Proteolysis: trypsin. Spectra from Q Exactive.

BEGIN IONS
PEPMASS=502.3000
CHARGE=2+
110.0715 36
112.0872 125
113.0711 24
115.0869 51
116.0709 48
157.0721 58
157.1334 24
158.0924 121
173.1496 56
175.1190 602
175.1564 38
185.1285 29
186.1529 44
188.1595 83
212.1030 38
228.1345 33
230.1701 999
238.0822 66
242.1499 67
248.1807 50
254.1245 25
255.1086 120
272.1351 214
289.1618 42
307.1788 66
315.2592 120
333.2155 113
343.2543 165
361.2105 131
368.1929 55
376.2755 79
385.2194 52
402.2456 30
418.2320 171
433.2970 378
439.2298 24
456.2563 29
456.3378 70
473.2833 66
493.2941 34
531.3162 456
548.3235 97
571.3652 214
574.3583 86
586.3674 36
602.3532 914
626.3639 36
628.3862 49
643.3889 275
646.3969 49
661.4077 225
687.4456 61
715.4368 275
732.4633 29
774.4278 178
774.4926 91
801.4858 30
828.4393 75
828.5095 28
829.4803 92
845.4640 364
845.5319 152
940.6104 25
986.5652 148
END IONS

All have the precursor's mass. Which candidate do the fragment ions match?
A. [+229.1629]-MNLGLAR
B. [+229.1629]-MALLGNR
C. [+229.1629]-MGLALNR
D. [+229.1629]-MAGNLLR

[+229.1629]-MGLALNR, choice C. Matches among the b and y ions: 4 for A, 6 for B, 12 for C and 4 for D.

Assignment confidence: very likely
Other candidates: [+229.1629]-MGIALNR (long shot)
Ions assigned, taking the likeliest candidate:
175.1190	y(1)
289.1618	y(2)
402.2456	y(3)
473.2833	y(4)
586.3674	y(5)
643.3889	y(6)
361.2105	b(1)
418.2320	b(2)
531.3162	b(3)
602.3532	b(4)
715.4368	b(5)
829.4803	b(6)
158.0924	y(1)-NH3
272.1351	y(2)-NH3
385.2194	y(3)-NH3
456.2563	y(4)-NH3
626.3639	y(6)-NH3
333.2155	a(1)
574.3583	a(4)
687.4456	a(5)
801.4858	a(6)
493.2941	parent-H2O++
157.1334	int. LA-CO
185.1285	int. LA
228.1345	int. LN
242.1499	int. GLA
112.0872	imm R-NH3
230.1701	whole tag